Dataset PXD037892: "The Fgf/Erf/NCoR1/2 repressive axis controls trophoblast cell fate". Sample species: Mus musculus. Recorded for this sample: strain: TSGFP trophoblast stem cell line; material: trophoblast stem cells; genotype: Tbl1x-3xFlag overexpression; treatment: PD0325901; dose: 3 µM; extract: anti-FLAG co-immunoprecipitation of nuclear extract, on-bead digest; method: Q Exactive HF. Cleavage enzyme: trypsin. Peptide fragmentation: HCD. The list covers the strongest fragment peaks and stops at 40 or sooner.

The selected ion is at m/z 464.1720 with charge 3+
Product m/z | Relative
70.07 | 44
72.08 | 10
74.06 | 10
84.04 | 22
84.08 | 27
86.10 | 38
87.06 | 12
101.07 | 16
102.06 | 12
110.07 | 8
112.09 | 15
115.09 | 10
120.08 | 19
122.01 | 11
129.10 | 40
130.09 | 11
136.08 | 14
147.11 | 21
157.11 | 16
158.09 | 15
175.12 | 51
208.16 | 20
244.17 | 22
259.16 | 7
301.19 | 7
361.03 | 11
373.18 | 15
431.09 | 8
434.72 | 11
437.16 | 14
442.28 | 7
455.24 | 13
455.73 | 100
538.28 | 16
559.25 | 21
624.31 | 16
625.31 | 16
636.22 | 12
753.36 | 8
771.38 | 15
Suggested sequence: RSEC[+45.9877]NM[+15.9949]C[+45.9877]NTPK
Match probability: 0.90
Modifications: methylthio (MMTS) blocking on C4, oxidation on M6 and methylthio (MMTS) blocking on C7; Molecular formula: C50H87N17O19S5; Calculated monoisotopic mass: 1389.4968 Da; Share of listed intensity explained: 35%; Cleavages seen: 4 of 10; Protein's organism: Mus musculus; Neutral mass: 1389.494 Da; Order not shown by the fragments: R1-E3, C4-N5, M6-T9
Fragment ions:
* 70.07 = immonium P
* 74.06 = y1++
* 84.04 = immonium E-H2O
* 84.08 = immonium K-NH3
* 87.06 = immonium N
* 102.06 = immonium E
* 112.09 = immonium R-NH3
* 129.10 = y1-H2O+
* 130.09 = y1-NH3+
* 147.11 = y1+
* 244.17 = y2+
* 373.18 = b3+
* 636.22 = b5+
Further peaks fit a co-eluting peptide: RFSFSQR/2 at m/z 464.24, with y1+ 175.12, b4+ 538.28, y5+ 624.31, b5+ 625.31, b6+ 753.36, y6+ 771.38